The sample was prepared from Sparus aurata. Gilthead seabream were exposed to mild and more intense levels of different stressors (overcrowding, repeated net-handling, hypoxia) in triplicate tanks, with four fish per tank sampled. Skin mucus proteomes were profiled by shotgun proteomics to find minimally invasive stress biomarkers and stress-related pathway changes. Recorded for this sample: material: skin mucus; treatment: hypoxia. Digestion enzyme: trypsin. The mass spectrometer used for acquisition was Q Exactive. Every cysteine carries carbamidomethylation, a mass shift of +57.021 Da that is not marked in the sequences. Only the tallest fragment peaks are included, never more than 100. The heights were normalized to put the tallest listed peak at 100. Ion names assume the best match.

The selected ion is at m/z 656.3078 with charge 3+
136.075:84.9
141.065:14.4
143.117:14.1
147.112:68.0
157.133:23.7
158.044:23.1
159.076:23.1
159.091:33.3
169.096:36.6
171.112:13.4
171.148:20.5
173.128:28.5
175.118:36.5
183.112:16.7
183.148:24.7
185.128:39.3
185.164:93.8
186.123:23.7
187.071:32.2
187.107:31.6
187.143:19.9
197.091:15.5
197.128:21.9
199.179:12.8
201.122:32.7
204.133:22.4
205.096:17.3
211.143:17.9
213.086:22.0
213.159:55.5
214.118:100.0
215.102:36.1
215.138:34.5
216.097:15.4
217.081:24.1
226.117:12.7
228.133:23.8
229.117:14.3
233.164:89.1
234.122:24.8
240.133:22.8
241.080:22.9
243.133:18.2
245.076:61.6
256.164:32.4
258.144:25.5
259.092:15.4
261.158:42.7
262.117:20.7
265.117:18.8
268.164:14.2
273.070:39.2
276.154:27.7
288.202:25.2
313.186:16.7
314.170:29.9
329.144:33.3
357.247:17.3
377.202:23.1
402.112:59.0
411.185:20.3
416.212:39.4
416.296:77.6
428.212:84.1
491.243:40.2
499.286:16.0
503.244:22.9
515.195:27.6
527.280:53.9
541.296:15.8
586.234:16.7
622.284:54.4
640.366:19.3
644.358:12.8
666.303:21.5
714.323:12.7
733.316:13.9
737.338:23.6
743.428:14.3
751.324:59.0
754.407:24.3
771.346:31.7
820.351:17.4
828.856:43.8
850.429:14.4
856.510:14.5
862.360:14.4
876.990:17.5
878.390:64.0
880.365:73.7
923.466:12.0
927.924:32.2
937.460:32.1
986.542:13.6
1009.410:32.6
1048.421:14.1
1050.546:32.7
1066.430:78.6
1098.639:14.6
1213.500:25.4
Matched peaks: y1 (147.11), y2 (276.15), y3 (377.20), y4 (491.24), y5 (622.28), y6 (751.32), y7 (880.37), y8 (1009.41), y9 (1066.43), y10 (1213.50), b2 (214.12), b3 (313.19), b4 (428.21), b5 (527.28), b6 (640.37), b7 (754.41), y2-H2O (258.14), y6-H2O (733.32), y7-H2O (862.36), y9-H2O (1048.42), b2-NH3 (197.09), b4-NH3 (411.19), a2 (186.12), a5 (499.29), int VDV (314.17), int NVD (329.14)
Peptide call: VNVDVINFGEEEMNTEK (confident, 99%)
PTMs: none
Theoretical neutral mass: 1965.8990 Da
Matched intensity: 32%
Bond coverage: 15 of 16
Order not fixed by the main ion series: V1-N2